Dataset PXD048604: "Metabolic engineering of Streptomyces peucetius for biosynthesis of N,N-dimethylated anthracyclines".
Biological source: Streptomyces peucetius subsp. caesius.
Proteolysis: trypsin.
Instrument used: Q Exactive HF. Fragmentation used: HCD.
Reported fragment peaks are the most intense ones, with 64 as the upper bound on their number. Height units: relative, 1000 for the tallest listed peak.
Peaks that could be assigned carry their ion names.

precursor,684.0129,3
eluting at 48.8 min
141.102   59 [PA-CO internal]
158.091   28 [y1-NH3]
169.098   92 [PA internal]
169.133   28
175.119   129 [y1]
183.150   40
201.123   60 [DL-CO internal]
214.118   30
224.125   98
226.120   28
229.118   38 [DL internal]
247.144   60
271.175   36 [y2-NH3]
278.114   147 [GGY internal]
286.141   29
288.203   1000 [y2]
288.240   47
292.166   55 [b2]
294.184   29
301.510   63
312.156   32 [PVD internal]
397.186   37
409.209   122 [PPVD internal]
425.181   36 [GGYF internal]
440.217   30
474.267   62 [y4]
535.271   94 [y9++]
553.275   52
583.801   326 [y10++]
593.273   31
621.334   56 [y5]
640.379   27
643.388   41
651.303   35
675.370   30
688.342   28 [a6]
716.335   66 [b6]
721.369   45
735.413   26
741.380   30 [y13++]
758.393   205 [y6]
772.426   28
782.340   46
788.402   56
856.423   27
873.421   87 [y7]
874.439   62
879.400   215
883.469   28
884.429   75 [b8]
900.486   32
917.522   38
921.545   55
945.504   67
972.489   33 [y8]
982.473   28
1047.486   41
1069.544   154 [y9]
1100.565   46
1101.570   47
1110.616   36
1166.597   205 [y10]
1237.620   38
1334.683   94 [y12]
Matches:
1) YKGGYFPAPPVDHFADLR: high
Modifications: none
Formula: C98H136N24O25
Monoisotopic mass: 2049.0108 Da
Explained intensity: 66%
Backbone bonds with an ion: 12 of 17
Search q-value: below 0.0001
From protein: Glutamine synthetase (glnA, A0ABY6I4A8)
Residues: 173-190
Precursor neutral mass: 2049.017 Da
Order taken from the database: Y1-K2, G3-Y5, P7-A8, A15-D16